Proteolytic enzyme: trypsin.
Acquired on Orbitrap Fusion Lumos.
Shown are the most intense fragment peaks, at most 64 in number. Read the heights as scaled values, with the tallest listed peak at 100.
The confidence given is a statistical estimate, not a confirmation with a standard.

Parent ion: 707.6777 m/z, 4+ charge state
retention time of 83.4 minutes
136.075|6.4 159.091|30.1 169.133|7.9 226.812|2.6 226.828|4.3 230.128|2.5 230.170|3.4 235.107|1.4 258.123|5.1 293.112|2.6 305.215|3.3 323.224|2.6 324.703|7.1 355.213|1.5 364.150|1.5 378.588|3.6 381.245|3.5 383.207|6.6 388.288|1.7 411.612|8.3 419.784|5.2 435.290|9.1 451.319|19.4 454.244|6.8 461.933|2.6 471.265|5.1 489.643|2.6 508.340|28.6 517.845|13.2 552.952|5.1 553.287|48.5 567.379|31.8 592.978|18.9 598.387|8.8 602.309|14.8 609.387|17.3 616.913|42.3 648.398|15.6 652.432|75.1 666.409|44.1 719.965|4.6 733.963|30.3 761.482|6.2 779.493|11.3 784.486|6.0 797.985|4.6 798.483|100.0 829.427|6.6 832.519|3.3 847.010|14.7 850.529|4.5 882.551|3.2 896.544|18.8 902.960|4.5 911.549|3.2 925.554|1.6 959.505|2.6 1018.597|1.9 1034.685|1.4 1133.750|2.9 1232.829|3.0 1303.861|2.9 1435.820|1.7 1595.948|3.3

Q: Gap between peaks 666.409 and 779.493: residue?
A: Observed difference: 113.084. Matching residue: leucine or isoleucine (L/I). Residue mass: 113.084.

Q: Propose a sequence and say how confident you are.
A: [TMTpro]-TK[TMTpro]PVVVAYEPVWAIGTGK[TMTpro] - 0.99

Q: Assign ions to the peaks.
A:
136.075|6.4 [imm(Y)] 159.091|30.1 [imm(W)] 169.133|7.9 [unknown] 226.812|2.6 [unknown] 226.828|4.3 [unknown] 230.128|2.5 [WA-CO internal] 230.170|3.4 [unknown] 235.107|1.4 [AY internal] 258.123|5.1 [WA internal] 293.112|2.6 [YE internal] 305.215|3.3 [cleaved tag] 323.224|2.6 [unknown] 324.703|7.1 [y4-H2O++] 355.213|1.5 [unknown] 364.150|1.5 [AYE internal] 378.588|3.6 [unknown] 381.245|3.5 [y5-H2O++] 383.207|6.6 [PVW internal] 388.288|1.7 [unknown] 411.612|8.3 [unknown] 419.784|5.2 [b2++] 435.290|9.1 [unknown] 451.319|19.4 [y1] 454.244|6.8 [PVWA internal] 461.933|2.6 [unknown] 471.265|5.1 [unknown] 489.643|2.6 [unknown] 508.340|28.6 [y2] 517.845|13.2 [b4++] 552.952|5.1 [unknown] 553.287|48.5 [unknown] 567.379|31.8 [b5++] 592.978|18.9 [unknown] 598.387|8.8 [unknown] 602.309|14.8 [unknown] 609.387|17.3 [y3] 616.913|42.3 [b6++] 648.398|15.6 [y4-H2O] 652.432|75.1 [b7++] 666.409|44.1 [y4] 719.965|4.6 [unknown] 733.963|30.3 [b8++] 761.482|6.2 [y5-H2O] 779.493|11.3 [y5] 784.486|6.0 [unknown] 797.985|4.6 [unknown] 798.483|100.0 [b9++] 829.427|6.6 [unknown] 832.519|3.3 [y6-H2O] 847.010|14.7 [b10++] 850.529|4.5 [y6] 882.551|3.2 [unknown] 896.544|18.8 [b11++] 902.960|4.5 [unknown] 911.549|3.2 [unknown] 925.554|1.6 [unknown] 959.505|2.6 [unknown] 1018.597|1.9 [y7-H2O] 1034.685|1.4 [b4] 1133.750|2.9 [b5] 1232.829|3.0 [b6] 1303.861|2.9 [b7] 1435.820|1.7 [unknown] 1595.948|3.3 [b9]

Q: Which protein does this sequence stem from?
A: Triosephosphate isomerase (tpiA, Q6MP18), residues 155 to 172.